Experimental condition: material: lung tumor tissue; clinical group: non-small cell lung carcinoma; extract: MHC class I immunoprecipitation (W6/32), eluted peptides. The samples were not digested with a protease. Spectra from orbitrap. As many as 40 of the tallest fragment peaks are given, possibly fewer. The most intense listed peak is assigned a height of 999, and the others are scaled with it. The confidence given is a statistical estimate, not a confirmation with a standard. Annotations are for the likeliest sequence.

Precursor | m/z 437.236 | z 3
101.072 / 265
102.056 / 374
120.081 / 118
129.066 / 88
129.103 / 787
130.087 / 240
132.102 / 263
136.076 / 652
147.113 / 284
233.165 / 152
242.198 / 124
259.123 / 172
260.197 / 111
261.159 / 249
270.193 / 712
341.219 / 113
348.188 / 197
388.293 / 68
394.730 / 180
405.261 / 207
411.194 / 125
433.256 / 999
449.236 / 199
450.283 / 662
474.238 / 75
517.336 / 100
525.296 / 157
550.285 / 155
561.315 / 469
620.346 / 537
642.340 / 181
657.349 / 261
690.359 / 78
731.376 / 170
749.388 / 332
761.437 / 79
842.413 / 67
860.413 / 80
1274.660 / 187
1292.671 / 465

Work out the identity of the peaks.
147.113: y1
260.197: y2
388.293: y3
517.336: y4
620.346: y5
749.388: y6
270.193: b2
433.256: b3
561.315: b4
690.359: b5
129.103: y1-H2O
130.087: y1-NH3
731.376: y6-H2O
860.413: y7-NH3
242.198: a2
405.261: a3
474.238: CEKL internal
101.072: imm. Q
102.056: imm. E
136.076: imm. Y

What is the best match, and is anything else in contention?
{"RLYQECEKLK": 0.99}